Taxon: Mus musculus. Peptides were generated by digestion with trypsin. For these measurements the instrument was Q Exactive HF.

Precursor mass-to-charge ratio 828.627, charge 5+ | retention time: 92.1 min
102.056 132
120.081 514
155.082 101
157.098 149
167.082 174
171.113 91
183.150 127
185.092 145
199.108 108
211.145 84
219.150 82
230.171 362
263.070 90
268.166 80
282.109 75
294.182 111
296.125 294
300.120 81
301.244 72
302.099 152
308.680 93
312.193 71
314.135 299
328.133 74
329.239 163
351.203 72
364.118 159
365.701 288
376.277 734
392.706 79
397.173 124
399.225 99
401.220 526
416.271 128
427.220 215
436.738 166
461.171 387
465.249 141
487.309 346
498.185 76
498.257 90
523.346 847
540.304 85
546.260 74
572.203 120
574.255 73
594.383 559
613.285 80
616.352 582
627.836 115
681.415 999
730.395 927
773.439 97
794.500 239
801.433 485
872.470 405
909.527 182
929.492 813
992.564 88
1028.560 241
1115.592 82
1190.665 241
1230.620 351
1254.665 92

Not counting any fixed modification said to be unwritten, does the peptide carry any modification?
Yes, the peptide has a TMT 6/10/11-plex tag on the N-terminus, oxidation on M30 and a TMT 6/10/11-plex tag on K36.

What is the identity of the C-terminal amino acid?
K, lysine.

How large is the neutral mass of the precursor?
Evaluating 5 × (m/z − 1.00728) gives 4138.099 Da.

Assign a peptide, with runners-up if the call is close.
(+229.16)-VSAENAAGVSDPSEILGPLTADDAFVEPTM(+15.99)DLSAFK(+229.16) (prob. 0.99)

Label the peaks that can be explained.
681.415,y4
730.395,b5
523.346,y2
929.492,b8
376.277,y1
616.352,b4
594.383,y3
120.081,imm(F)
801.433,b6
872.470,b7
461.171,int PTM(+15.99)D
230.171,intact tag
1230.620,b11
487.309,b3
314.135,int PSE
296.125,int PSE-H2O
1028.560,b9
1190.665,y9-CH4SO
794.500,y5
427.220,int PSEI
909.527,y6
167.082,int PS-H2O
329.239,b1
364.118,int TM(+15.99)D
302.099,int ADD
157.098,int GV
185.092,int PS
102.056,imm(E)
416.271,b2
183.150,int PL-CO
627.836,y9++
294.182,int PLT-H2O
199.108,int PT
155.082,int GP
773.439,a6
1254.665,y9
171.113,int LG
498.257,int PLTAD
263.070,int M(+15.99)D
992.564,y7-CH4SO
540.304,int PSEIL
211.145,int PL
1115.592,b10
300.120,int SDP
613.285,int PLTADD
268.166,int LGP
282.109,int SDP-H2O
574.255,int PTM(+15.99)DL
301.244,a1
312.193,int PLT

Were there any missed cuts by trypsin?
Count: 0.